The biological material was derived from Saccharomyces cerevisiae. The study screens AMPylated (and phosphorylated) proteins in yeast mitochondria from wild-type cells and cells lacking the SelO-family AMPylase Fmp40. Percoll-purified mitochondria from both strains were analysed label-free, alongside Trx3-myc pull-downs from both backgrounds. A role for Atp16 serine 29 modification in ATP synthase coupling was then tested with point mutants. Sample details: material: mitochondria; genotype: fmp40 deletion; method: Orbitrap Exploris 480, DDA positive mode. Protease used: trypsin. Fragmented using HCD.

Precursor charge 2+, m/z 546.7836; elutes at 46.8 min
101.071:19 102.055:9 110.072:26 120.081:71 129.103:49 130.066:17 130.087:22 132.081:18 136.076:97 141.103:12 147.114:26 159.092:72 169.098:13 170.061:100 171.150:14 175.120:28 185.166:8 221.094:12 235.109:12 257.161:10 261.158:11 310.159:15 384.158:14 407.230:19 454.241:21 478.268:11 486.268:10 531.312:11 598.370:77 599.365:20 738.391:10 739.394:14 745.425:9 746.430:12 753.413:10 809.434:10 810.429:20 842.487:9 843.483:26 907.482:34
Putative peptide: WPAIM[Oxidation]APYK
Reliability: confident
Mass error: +4.8 ppm
Matched intensity: 33%
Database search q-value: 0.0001
Protein: Probable proline--tRNA ligase, mitochondrial (AIM10, P39965)
Measured neutral mass: 1091.553 Da
Assigned peaks:
129.103	y1-H2O
130.087	y1-NH3
136.076	immonium Y
147.114	y1
159.092	immonium W
407.230	y3
478.268	y4
738.391	y6
745.425	y7-CH4SO
809.434	y7
842.487	y8-CH4SO